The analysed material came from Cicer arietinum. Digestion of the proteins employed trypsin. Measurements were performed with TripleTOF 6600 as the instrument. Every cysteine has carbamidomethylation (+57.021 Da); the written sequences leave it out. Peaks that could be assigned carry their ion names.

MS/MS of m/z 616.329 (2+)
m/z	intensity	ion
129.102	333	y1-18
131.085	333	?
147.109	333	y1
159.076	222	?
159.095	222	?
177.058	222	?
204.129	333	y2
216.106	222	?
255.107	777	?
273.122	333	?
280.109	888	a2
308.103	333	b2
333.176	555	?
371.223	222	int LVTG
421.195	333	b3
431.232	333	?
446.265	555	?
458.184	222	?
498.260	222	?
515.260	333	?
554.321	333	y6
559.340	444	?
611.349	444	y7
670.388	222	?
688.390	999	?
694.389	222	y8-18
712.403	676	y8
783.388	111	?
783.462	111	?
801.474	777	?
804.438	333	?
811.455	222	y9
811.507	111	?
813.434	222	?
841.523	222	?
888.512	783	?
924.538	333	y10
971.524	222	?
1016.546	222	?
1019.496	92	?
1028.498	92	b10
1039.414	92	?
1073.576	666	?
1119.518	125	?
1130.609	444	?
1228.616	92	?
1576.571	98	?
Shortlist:
  CFLVTGPPGVGK | 90%
Modifications: only the fixed ones
Elemental formula: C56H90N14O15S
Theoretical neutral mass: 1230.6431 Da
Matched intensity: 32%
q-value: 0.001